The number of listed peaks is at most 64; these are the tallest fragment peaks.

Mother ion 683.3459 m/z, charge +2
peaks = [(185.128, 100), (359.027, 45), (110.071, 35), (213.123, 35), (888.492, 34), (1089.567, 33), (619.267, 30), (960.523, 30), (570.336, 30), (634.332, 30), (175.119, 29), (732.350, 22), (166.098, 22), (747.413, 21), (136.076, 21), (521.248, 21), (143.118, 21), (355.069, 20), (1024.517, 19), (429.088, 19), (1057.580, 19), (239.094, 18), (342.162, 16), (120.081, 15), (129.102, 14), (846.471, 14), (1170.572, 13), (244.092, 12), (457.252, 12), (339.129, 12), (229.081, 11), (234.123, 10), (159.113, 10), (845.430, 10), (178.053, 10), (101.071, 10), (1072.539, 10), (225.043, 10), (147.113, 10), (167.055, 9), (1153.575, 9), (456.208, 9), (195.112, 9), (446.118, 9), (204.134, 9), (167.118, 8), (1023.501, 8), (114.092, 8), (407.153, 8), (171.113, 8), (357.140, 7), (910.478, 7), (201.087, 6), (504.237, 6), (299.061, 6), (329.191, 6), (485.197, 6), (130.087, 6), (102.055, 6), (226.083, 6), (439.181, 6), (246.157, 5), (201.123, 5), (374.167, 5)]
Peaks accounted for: 101.071 imm. Q | 102.055 imm. E | 136.076 imm. Y | 175.119 y1 | 185.128 a2 | 195.112 b2-H2O | 213.123 b2 | 246.157 y2 | 329.191 y3-CH4SO | 342.162 b3 | 407.153 int ENY | 439.181 b4-NH3 | 456.208 b4 | 457.252 y4-CH4SO | 521.248 y4 | 570.336 y5-CH4SO | 619.267 b5 | 634.332 y5 | 732.350 b6 | 747.413 y6 | 845.430 b7 | 910.478 y7 | 960.523 y8-CH4SO | 1024.517 y8 | 1089.567 y9-CH4SO | 1153.575 y9
Possible sequences:
- [Acetyl]-AVENYLIQM[Oxidation]AR | 0.85
- anything else | 0.15
Formula: C59H96N16O19S
Theoretical neutral mass: 1364.6758 Da
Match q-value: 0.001
Neutral mass: 1364.677 Da

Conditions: Species sampled: Mus musculus. Proteolysis was carried out with trypsin. Recorded on Q Exactive Plus. Multiply charged fragments may be listed at their singly charged m/z, since the data were charge-deconvoluted.